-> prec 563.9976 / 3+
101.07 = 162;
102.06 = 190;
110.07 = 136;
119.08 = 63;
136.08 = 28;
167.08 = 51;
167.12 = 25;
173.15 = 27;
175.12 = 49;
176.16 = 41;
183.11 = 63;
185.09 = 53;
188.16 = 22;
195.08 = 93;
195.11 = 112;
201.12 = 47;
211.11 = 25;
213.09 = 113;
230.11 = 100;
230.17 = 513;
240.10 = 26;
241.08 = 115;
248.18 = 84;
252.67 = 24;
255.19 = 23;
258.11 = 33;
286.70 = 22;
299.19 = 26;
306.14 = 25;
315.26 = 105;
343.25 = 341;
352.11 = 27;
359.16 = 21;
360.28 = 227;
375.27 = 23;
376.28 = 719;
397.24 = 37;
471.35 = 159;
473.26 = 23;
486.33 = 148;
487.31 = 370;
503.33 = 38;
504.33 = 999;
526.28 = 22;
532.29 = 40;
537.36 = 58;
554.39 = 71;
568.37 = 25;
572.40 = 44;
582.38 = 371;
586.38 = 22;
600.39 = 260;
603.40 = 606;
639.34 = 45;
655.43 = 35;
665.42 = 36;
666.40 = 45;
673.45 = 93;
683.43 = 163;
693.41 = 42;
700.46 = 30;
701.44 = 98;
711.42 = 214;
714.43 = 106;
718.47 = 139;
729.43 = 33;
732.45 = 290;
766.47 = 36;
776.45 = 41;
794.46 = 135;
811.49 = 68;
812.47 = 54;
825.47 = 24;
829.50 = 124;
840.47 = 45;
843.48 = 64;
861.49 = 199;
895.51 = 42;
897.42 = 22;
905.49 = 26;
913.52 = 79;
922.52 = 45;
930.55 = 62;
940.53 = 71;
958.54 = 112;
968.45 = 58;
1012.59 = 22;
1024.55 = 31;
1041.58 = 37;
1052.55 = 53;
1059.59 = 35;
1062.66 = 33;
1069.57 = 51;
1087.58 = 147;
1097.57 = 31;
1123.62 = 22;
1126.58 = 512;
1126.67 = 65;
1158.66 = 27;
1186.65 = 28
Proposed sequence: LK[+229.1629]ETQEEVQK[+229.1629]
Assignment confidence: almost certain, 99%
Elemental formula: C68[13C]8H130N16[15N]2O24
Calculated monoisotopic mass: 1688.9714 Da
Mass error: -0.3 ppm
Explained intensity: 61%
Taxon: Staphylococcus aureus
Observed mass: 1688.971 Da
Peak identities: 376.28: y1, 504.33: y2, 252.67: y2 2+, 603.40: y3, 732.45: y4, 861.49: y5, 471.35: b2, 600.39: b3, 701.44: b4, 829.50: b5, 958.54: b6, 1087.58: b7, 1186.65: b8, 486.33: y2-H2O, 487.31: y2-NH3, 586.38: y3-NH3, 714.43: y4-H2O, 843.48: y5-H2O, 582.38: b3-H2O, 683.43: b4-H2O, 811.49: b5-H2O, 812.47: b5-NH3, 940.53: b6-H2O, 1069.57: b7-H2O, 572.40: a3, 673.45: a4, 930.55: a6, 1059.59: a7, 1158.66: a8, 230.11: int. TQ, 240.10: int. QE-H2O, 258.11: int. QE, 359.16: int. ETQ, 101.07: Q immonium, 102.06: E immonium, 230.17: cleaved tag

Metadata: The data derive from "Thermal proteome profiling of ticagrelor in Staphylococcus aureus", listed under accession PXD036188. The sample was prepared from Staphylococcus aureus. Cells or lysate treated with ticagrelor doses, heated across a temperature range; soluble protein collected, processed by modified SP3, trypsin-digested, TMT-labelled, analysed by shotgun LC-MS/MS on a Q Exactive Orbitrap. Experimental condition: tmt mix: ticagrelor doses and temperatures (2D thermal proteome profiling). Enzymatic digestion was performed using trypsin. MS instrument: Q Exactive.